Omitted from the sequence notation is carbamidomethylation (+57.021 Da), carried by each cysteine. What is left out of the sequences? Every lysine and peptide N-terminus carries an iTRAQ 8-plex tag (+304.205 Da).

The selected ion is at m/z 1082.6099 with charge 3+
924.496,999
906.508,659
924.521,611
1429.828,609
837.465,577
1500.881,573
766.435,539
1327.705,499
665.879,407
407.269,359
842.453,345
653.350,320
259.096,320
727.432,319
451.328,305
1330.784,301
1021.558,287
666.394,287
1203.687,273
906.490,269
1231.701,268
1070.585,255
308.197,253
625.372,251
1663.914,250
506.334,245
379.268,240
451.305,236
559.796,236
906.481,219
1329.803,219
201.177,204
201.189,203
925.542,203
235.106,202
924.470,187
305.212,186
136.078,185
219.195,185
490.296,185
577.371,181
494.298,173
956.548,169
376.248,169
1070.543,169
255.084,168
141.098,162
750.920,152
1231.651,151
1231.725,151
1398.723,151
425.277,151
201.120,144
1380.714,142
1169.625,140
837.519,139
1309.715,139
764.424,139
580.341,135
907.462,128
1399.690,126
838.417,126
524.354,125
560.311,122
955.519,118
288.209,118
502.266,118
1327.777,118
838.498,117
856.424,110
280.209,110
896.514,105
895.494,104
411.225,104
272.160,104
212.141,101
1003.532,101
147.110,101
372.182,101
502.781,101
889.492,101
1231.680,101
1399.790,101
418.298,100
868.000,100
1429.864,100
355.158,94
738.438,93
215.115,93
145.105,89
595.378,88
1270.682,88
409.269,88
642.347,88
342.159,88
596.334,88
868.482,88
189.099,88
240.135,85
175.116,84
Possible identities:
* ANYLASPPLVVAYALAGTVDIDFEK - high
Error: +7.2 ppm
Intensity explained: 43%
Bonds covered: 19 of 24
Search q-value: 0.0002
Measured neutral mass: 3244.808 Da
Order not fixed by the main ion series: P8-L9, A14-L15, D20-I21, F23-K25
Peak identities:
727.43 → y3 +FEK
842.45 → y4 +D
1070.59 → y6 +DI
1169.63 → y7 +V
1270.68 → y8 +T
1327.71 → y9 +G
1398.72 → y10 +A
376.25 → b1 +A
490.30 → b2 +N
653.35 → b3 +Y
766.44 → b4 +L
837.47 → b5 +A
924.52 → b6 +S
1021.56 → b7 +P
1231.70 → b9 +PL
1330.78 → b10 +V
1429.83 → b11 +V
1500.88 → b12 +A
1663.91 → b13 +Y
1309.72 → y9-H2O
1380.71 → y10-H2O
1231.68 → y21-H2O 2+
906.49 → b6-H2O
1003.53 → b7-H2O
625.37 → a3
738.44 → a4
896.51 → a6
272.16 → LAS internal
308.20 → PPL internal
506.33 → PPLVV internal
577.37 → PPLVVA internal
136.08 → imm Y
305.21 → tag ion

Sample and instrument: Sample species: Arachis hypogaea. Conditions of this sample: run type: fraction series; material: shell; extract: high-pH reversed-phase peptide fraction; itraq channels: mixed treatment conditions. Proteins were digested with trypsin. Acquisition instrument: TripleTOF 5600.